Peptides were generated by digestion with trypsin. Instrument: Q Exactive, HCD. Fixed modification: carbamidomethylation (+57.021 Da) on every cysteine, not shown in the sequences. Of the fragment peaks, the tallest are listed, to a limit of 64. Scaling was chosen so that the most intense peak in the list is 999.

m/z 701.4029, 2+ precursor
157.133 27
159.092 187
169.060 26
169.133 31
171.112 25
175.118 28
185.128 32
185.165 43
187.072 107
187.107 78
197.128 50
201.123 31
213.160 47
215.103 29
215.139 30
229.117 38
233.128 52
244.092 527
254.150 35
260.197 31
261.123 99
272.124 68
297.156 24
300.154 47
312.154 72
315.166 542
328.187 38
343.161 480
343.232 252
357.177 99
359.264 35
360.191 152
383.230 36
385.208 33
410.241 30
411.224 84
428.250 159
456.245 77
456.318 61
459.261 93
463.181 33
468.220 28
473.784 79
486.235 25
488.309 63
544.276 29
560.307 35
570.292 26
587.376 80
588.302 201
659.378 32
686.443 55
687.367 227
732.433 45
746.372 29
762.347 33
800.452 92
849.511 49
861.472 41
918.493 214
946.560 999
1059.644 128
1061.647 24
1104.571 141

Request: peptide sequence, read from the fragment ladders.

Taking the precursor at m/z 701.4029 with its charge of 2+, we get a neutral mass of 1400.791 Da.

y ions read from the C-terminal end; the starting point is water plus a proton (19.018):
y2 260.197: +241.179 = perhaps K + L/I (order unknown)
y3 359.264: +99.067 = V
y4 488.309: +129.045 = E
y5 587.376: +99.067 = V
y6 686.443: +99.067 = V
y7 849.511: +163.068 = Y
y8 946.560: +97.049 = P
y9 1059.644: +113.084 = L/I
Whole peptide (MH+) minus the last y ion: 342.15 = a gap, not read here

The b ladder begins at 1.007 (a proton) and is read from the N-terminus:
b 244.092: +243.085 = perhaps D + Q, or E + N, or G + W (order unknown)
b 343.161: +99.069 = V
b 456.245: +113.084 = L/I

These singly charged ions give only part of the sequence: (243.085 Da)VLPYVVEV(241.179 Da). L is written for L/I.

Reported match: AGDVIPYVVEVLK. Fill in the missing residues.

The gap of 243.085 is AGD, calculated 243.086.
The gap of 241.179 is LK, calculated 241.179.
The peptide's calculated mass is 1400.792 Da.

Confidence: 0.99
Matched peaks:
ion	m/z
y8	946.560
a4	315.166
b3	244.092
b4	343.161
internal PYVVEV	687.367
internal PYVVE	588.302
a5	428.250
internal PYV	360.191
y9	1059.644
internal PYVV	459.261
y5	587.376
y8^2+	473.784
b5	456.245
internal GDV	272.124
y4	488.309
y6	686.443
y7	849.511
internal DVI	328.187
y3	359.264
internal GDVI	385.208
y2	260.197